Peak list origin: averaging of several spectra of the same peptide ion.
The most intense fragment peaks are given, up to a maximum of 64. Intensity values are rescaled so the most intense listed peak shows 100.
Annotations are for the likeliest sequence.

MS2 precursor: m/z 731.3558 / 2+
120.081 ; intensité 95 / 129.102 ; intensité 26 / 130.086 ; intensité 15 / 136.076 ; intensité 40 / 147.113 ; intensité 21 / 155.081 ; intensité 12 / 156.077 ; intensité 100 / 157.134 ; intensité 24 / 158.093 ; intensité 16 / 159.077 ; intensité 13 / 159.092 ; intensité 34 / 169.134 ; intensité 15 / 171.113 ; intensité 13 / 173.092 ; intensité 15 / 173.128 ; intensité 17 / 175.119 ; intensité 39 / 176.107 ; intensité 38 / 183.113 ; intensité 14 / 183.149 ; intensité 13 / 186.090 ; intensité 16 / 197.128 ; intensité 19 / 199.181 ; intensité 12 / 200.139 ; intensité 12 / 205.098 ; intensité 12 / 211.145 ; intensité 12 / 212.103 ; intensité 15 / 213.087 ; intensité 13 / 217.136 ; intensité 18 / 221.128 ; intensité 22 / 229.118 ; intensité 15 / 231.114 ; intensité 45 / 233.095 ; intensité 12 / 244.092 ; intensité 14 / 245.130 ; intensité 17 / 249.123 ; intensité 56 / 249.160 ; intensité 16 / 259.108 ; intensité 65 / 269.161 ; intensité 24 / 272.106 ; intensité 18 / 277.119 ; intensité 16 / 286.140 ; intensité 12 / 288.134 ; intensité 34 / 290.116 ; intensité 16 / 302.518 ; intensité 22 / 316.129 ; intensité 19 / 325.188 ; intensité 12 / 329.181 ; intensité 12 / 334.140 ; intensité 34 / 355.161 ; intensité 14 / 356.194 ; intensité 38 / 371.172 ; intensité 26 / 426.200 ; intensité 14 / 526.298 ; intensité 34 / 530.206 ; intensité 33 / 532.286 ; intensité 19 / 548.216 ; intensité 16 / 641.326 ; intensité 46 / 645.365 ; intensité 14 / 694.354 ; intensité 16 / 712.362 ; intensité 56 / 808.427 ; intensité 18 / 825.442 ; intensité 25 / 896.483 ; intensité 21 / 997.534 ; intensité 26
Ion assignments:
* 120.081 = immonium F
* 155.081 = int. TA-H2O
* 156.077 = y1
* 171.113 = int. GI
* 173.092 = int. TA
* 205.098 = int. FG
* 233.095 = int. MT
* 244.092 = int. AN(deam)G
* 249.123 = a2
* 259.108 = b2-H2O
* 269.161 = y2
* 272.106 = int. GMT-H2O
* 277.119 = b2
* 286.140 = int. N(deam)GI
* 290.116 = int. GMT
* 316.129 = b3-H2O
* 334.140 = b3
* 356.194 = y3
* 526.298 = y5
* 548.216 = b5-H2O
* 641.326 = y6
* 694.354 = y7-H2O
* 712.362 = y7
* 808.427 = y8-NH3
* 825.442 = y8
* 896.483 = y9
* 997.534 = y10
Possible peptides:
* EFGMTAIAN(deam)GISLH (prob. 99%)
Modified residues: deamidation on N9
Chemical formula: C64H100N16O21S
Monoisotopic mass: 1460.6970 Da
Share of listed intensity explained: 52%

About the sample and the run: Organism of origin: Escherichia coli. Peptide fragmentation: HCD.